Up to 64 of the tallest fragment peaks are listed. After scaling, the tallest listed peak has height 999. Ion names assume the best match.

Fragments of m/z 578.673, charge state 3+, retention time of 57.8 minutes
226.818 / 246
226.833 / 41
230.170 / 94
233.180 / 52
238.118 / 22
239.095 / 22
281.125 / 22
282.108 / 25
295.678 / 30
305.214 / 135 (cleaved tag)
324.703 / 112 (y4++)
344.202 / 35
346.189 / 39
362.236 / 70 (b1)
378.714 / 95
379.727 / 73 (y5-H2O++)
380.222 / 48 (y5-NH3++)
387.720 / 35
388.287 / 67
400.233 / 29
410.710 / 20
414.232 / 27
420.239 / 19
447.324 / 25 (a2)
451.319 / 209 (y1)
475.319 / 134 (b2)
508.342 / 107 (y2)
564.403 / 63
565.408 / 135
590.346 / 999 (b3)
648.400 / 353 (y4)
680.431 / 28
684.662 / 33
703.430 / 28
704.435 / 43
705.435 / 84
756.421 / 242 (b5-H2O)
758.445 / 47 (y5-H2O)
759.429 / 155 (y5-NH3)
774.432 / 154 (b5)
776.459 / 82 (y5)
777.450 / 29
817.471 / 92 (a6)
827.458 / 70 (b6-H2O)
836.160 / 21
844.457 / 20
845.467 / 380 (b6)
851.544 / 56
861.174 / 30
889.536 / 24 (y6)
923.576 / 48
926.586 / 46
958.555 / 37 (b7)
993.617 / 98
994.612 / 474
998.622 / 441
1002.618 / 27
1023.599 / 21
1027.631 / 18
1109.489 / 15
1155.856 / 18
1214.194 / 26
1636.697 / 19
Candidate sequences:
1. [+304.2071]-GLDPSAIQGT[-18.0106]GK[+304.2071], 90%
Monoisotopic mass: 1732.9969 Da
Explained intensity: 56%
Cleavages seen: 9 of 11
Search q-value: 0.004
From protein: Dihydrolipoyllysine-residue succinyltransferase component of 2-oxoglutarate dehydrogenase complex (sucB, Q6MJP1)
Protein positions: 134-145
Organism: Bdellovibrio bacteriovorus

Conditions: Cleavage enzyme: trypsin. Spectrometer: Orbitrap Fusion Lumos.